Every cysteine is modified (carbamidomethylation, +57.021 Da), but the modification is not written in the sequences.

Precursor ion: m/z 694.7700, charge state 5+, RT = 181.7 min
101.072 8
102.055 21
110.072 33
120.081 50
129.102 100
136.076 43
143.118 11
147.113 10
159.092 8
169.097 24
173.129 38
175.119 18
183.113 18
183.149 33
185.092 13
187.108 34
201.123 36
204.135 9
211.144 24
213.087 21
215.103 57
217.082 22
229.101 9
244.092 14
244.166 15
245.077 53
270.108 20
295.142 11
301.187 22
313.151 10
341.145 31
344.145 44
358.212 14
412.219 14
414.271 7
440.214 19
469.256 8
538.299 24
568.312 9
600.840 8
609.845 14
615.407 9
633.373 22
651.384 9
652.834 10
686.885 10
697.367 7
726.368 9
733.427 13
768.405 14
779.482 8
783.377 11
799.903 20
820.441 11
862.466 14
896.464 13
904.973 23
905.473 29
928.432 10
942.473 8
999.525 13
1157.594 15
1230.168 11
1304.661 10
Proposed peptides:
#1 VDEVPDGAVKPPTNKLPIFFFGTHETAFLGPK isolated at M+1 - fairly confident
Modifications: none
Calculated mass: 3467.8129 Da
Intensity explained: 58%
Bond coverage: 15 of 31
Organism: Homo sapiens
Measured neutral mass: 3468.814 Da (M+1 peak)
Identified fragments:
101.072 8 ?
102.055 21 imm. E
110.072 33 imm. H
120.081 50 imm. F
129.102 100 y(1)-H2O+
136.076 43 ?
143.118 11 ?
147.113 10 y(1)+
159.092 8 ?
169.097 24 ?
173.129 38 ?
175.119 18 ?
183.113 18 ?
183.149 33 ?
185.092 13 ?
187.108 34 a(2)+
201.123 36 ?
204.135 9 ?
211.144 24 ?
213.087 21 ?
215.103 57 b(2)+
217.082 22 ?
229.101 9 ?
244.092 14 int DGA
244.166 15 y(2)+
245.077 53 ?
270.108 20 int PDG
295.142 11 int PTN-H2O
301.187 22 y(3)+
313.151 10 int PTN
341.145 31 int PDGA
344.145 44 b(3)+
358.212 14 y(7)-H2O++
412.219 14 ?
414.271 7 y(4)+
440.214 19 int PDGAV
469.256 8 ?
538.299 24 int PPTNK
568.312 9 int PDGAVK
600.840 8 ?
609.845 14 ?
615.407 9 ?
633.373 22 ?
651.384 9 int PPTNKL
652.834 10 y(12)++
686.885 10 ?
697.367 7 ?
726.368 9 y(13)++
733.427 13 y(7)+
768.405 14 ?
779.482 8 ?
783.377 11 ?
799.903 20 y(14)++
820.441 11 y(22)+++
862.466 14 y(8)+
896.464 13 y(16)-NH3++
904.973 23 y(16)++
905.473 29 y(16)++ isotope
928.432 10 ?
942.473 8 ?
999.525 13 y(9)+
1157.594 15 y(11)+
1230.168 11 y(22)++
1304.661 10 y(12)+

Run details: Sample from Homo sapiens. Sample details: material: peripheral blood mononuclear cells; treatment: untreated control; extract: nuclear proteins; method: Q Exactive LC-MS/MS. Protease for the digest: trypsin. The experiment used HCD for fragmentation.